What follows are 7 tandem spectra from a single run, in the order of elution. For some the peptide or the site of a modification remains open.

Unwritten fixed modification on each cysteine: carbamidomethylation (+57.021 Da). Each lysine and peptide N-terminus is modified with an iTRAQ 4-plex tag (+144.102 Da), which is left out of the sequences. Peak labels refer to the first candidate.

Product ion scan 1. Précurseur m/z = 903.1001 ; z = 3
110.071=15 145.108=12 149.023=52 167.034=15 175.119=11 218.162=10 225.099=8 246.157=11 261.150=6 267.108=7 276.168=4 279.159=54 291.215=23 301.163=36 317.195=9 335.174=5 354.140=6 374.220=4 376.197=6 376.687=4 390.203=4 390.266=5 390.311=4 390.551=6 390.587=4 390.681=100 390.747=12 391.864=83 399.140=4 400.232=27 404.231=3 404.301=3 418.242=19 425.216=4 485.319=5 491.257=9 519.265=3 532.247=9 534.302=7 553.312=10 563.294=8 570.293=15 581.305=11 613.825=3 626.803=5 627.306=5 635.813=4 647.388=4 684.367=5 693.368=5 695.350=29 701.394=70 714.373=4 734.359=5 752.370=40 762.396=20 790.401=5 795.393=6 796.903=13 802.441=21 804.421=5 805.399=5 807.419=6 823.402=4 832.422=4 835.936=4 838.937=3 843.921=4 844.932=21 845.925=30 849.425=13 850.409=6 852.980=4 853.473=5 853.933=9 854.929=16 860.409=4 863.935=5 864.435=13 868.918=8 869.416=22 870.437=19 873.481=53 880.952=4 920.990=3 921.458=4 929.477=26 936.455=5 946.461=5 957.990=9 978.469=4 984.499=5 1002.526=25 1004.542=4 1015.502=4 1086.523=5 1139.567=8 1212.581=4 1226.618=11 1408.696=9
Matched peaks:
110.071	immonium H
145.108	intact tag
175.119	y(1)
218.162	a(1)
225.099	int SH
246.157	b(1)
267.108	int HE
276.168	y(2)
317.195	b(2)
354.140	int SHE
400.232	b(3)-H2O
404.231	y(3)
418.242	b(3)
425.216	int SLSH
491.257	y(4)
553.312	a(4)
563.294	b(4)-H2O
570.293	y(10)++
581.305	b(4)
684.367	y(6)-NH3
695.350	b(5)
701.394	y(6)
734.359	b(6)-H2O
752.370	b(6)
762.396	y(14)++
796.903	y(15)-H3PO4++
802.441	y(7)
832.422	y(16)-H3PO4++
849.425	b(7)
868.918	b(16)-H3PO4++
870.437	p-H3PO4+++
873.481	y(8)
880.952	y(17)-H3PO4++
929.477	y(18)-H3PO4++
957.990	y(19)-H3PO4++
978.469	y(18)++
1002.526	y(9)
1086.523	b(10)-H3PO4
1226.618	y(11)
Peptide: TATYNGPPAS(ph)PSLSHEATPLSQTR (high, 99%)
Molecular formula: C110[13C]3H180N32[15N]O42P; Taxon: Homo sapiens; Residues whose order the peaks leave open: P8-S10, P11-L13, P19-L20

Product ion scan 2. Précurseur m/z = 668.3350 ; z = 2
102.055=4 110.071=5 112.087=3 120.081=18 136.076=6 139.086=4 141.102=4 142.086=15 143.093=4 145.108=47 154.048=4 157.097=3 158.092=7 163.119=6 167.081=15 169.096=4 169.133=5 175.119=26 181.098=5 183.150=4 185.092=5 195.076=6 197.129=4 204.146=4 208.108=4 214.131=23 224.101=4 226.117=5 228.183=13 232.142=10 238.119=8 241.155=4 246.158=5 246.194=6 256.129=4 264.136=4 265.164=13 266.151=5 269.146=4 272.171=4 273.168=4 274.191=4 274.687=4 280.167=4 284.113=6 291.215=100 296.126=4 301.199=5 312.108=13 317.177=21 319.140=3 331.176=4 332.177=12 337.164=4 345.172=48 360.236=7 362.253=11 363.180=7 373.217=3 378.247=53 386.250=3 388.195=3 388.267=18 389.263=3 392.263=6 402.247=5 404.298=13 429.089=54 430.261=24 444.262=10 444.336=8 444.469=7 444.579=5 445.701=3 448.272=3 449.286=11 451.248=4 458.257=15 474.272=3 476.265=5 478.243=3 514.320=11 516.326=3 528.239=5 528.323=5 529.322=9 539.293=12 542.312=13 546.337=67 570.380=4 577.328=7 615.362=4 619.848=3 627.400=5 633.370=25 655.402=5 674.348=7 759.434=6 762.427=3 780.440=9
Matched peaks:
120.081	immonium F
145.108	intact tag
238.119	int SPA-H2O
256.129	int SPA
274.191	y(1)-NH3
284.113	a(1)
291.215	y(1)
312.108	b(1)
345.172	b(2)-H3PO4
360.236	y(2)-H2O
378.247	y(2)
449.286	y(3)
458.257	b(3)-H3PO4
528.239	a(3)
528.323	y(4)-H2O
546.337	y(4)
615.362	y(5)-H2O
633.370	y(5)
762.427	y(6)-H2O
780.440	y(6)
Peptide: S(ph)MIFSPASK (high, 99%)
Molecular formula: C51[13C]6H95N12[15N]2O18PS; Taxon: Homo sapiens; Residues whose order the peaks leave open: M2-I3

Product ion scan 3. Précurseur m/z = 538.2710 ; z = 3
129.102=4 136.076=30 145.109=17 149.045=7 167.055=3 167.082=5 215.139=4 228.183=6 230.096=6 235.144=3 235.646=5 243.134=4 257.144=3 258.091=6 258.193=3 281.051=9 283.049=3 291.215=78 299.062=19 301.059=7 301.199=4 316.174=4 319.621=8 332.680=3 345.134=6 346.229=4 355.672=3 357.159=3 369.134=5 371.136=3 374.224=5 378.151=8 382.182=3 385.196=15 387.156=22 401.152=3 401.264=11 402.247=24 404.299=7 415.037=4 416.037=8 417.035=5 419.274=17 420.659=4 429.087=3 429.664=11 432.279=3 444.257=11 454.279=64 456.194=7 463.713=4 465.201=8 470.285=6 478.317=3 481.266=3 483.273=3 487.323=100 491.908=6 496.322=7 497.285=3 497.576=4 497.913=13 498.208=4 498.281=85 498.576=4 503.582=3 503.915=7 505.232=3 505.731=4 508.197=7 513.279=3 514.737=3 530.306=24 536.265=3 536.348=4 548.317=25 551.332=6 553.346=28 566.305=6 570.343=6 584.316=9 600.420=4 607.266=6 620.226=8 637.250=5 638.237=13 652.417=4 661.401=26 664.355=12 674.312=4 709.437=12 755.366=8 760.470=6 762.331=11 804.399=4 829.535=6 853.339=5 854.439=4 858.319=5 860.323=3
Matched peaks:
145.109	intact tag
291.215	y(1)
316.174	b(2)
357.159	int PCV
385.196	b(3)-H3PO4
401.264	y(2)-H2O
402.247	y(2)-NH3
419.274	y(2)
498.281	b(4)-H3PO4
530.306	y(3)-H2O
548.317	y(3)
661.401	y(4)
755.366	b(6)-H3PO4
760.470	y(5)
853.339	b(6)
854.439	b(7)-H3PO4
Peptide: GNS(ph)LPCVLEQK (high, 99%)
Molecular formula: C60[13C]6H114N17[15N]2O23PS; Taxon: Homo sapiens; Residues whose order the peaks leave open: G1-N2, S3-C6

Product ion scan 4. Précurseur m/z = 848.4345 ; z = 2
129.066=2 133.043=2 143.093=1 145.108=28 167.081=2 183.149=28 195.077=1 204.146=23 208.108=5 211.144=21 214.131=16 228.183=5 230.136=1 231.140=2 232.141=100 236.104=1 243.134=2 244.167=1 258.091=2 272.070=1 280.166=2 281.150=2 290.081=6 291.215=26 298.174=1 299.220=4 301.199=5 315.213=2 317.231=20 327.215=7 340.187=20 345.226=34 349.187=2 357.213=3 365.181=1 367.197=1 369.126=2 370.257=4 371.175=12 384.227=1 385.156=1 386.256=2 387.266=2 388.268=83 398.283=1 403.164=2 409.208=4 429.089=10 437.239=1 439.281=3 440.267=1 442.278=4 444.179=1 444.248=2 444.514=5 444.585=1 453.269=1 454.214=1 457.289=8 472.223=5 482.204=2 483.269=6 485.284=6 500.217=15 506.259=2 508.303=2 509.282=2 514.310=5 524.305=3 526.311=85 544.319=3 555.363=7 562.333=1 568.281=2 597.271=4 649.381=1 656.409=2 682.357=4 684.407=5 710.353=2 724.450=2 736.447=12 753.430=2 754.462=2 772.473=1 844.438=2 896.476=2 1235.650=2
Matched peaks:
133.043	immonium C(cam)
145.108	intact tag
183.149	int IP-CO
204.146	a(1)
211.144	int IP
232.141	b(1)
243.134	int LE
258.091	int CP
272.070	int EC-H2O
280.166	int PLS-H2O
290.081	int EC
291.215	y(1)
298.174	int PLS
317.231	a(2)
327.215	b(2)-H2O
340.187	int PLE
345.226	b(2)
370.257	y(2)-H2O
371.175	int CPL
385.156	int LEC-H2O
388.268	y(2)
403.164	int LEC
442.278	b(3)
453.269	int IPLE
457.289	y(3)-H3PO4
500.217	int PLEC
544.319	y(4)-H3PO4
555.363	b(4)
597.271	int PLECP
656.409	a(5)
684.407	b(5)
710.353	int PLECPL
754.462	y(6)-H3PO4
844.438	b(6)
Peptide: SIPLECPLSS(ph)PK (fairly high, 95%) / SIPLECPLS(ph)SPK (very low, 5%)
The peaks do not settle the modification site.
Molecular formula: C66[13C]6H123N16[15N]2O24PS; Taxon: Homo sapiens; Residues whose order the peaks leave open: P7-S10

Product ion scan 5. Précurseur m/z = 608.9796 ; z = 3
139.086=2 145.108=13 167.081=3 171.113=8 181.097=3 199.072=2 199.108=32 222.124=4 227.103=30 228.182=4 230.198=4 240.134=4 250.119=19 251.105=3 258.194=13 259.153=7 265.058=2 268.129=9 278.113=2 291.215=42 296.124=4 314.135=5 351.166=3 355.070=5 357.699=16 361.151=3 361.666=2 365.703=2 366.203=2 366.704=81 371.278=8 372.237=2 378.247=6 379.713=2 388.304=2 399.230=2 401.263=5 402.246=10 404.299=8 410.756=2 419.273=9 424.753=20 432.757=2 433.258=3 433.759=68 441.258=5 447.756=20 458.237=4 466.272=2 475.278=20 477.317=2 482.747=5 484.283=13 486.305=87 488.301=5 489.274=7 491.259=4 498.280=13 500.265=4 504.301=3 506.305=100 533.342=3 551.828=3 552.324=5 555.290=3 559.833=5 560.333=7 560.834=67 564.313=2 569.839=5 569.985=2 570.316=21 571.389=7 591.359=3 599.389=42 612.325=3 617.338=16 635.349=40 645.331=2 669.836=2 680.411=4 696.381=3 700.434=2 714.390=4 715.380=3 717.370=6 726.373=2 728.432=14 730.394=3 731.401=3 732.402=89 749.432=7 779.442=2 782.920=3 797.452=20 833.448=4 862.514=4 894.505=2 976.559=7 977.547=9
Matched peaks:
145.108	intact tag
171.113	int PT-CO
181.097	int PT-H2O
199.108	int PT
227.103	int PE
230.198	a(1)
258.194	b(1)
265.058	int S(ph)P
291.215	y(1)
296.124	int PES-H2O
314.135	int PES
357.699	y(5)-H2O++
366.704	y(5)++
371.278	b(2)
401.263	y(2)-H2O
402.246	y(2)-NH3
419.273	y(2)
486.305	b(3)
489.274	y(3)-NH3
500.265	y(8)-H3PO4++
506.305	y(3)
599.389	b(4)
617.338	y(4)-H2O
635.349	y(4)
700.434	a(5)
714.390	y(5)-H2O
715.380	y(5)-NH3
728.432	b(5)
732.402	y(5)
797.452	b(6)-H3PO4
833.448	y(6)
894.505	b(7)-H3PO4
Peptide: LIDLES(ph)PTPESQK (high, 99%)
Molecular formula: C71[13C]6H130N17[15N]2O29P; Taxon: Homo sapiens; Residues whose order the peaks leave open: S6-P7

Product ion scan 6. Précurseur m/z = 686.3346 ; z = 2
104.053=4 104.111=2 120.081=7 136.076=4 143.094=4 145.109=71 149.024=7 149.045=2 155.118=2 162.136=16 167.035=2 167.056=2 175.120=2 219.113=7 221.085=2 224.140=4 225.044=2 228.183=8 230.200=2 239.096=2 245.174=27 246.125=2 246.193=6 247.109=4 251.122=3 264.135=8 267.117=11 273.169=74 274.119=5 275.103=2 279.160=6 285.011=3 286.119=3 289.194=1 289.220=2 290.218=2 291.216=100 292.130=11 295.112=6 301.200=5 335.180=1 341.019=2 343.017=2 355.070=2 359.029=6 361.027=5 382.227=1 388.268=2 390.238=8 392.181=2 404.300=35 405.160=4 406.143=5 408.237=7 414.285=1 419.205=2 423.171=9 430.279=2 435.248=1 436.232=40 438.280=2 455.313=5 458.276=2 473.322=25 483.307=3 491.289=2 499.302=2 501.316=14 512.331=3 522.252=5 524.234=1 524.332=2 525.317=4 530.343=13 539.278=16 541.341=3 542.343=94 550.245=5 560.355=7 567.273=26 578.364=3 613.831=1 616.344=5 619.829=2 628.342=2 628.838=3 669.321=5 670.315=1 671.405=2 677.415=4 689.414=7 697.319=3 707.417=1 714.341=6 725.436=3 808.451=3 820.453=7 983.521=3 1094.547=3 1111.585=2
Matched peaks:
104.053	immonium M
120.081	immonium F
136.076	immonium Y
145.109	intact tag
245.174	a(1)
267.117	int YM-CO
273.169	b(1)
291.216	y(1)
295.112	int YM
404.300	y(2)
408.237	a(2)
419.205	b(2)-NH3
436.232	b(2)
473.322	y(3)-H3PO4
539.278	a(3)
560.355	y(4)-H3PO4
567.273	b(3)
697.319	b(4)-NH3
707.417	y(5)-H3PO4
714.341	b(4)
Peptide: QYMFSS(ph)LK (medium, 80%) / QYMFS(ph)SLK (very low, 20%)
The peaks do not settle the modification site.
Taxon: Homo sapiens

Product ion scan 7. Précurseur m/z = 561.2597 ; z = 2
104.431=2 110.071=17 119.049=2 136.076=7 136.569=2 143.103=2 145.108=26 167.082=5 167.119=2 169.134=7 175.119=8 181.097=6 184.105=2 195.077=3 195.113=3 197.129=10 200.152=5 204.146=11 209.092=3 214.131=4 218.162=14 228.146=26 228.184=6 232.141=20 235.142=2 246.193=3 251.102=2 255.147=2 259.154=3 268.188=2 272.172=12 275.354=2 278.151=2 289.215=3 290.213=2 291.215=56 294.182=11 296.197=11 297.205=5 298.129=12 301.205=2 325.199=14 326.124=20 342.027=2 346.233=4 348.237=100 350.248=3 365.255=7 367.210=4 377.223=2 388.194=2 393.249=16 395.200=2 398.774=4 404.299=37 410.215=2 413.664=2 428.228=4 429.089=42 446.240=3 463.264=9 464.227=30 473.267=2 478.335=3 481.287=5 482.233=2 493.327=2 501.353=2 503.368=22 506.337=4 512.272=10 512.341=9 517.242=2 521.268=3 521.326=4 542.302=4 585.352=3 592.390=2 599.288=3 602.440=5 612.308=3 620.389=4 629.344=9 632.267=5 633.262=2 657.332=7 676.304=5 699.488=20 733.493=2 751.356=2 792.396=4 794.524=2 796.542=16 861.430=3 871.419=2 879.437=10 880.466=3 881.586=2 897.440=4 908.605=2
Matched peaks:
136.076	immonium Y
145.108	intact tag
204.146	a(1)
232.141	b(1)
291.215	y(1)
348.237	y(2)
367.210	a(2)
446.240	y(3)-NH3
463.264	y(3)
464.227	b(3)-H3PO4
512.272	p-H3PO4++
542.302	y(4)-H2O
629.344	y(5)-H3PO4
676.304	b(5)-H3PO4
792.396	y(6)-H3PO4
Peptide: SYS(ph)PDGK (high, 99%)
Molecular formula: C40[13C]6H73N10[15N]2O18P; Taxon: Homo sapiens; Residues whose order the peaks leave open: Y2-P4

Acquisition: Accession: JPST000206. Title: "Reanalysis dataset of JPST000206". Sampled organism(s): Homo sapiens. Recorded for this sample: strain: HCT116; material: cells; extract: IMAC phosphopeptide enrichment; itraq mix: metastatic clone (116, 117) and non-metastatic parent clone (114, 115). The protease used was trypsin. The mass spectrometer was LTQ Orbitrap Velos.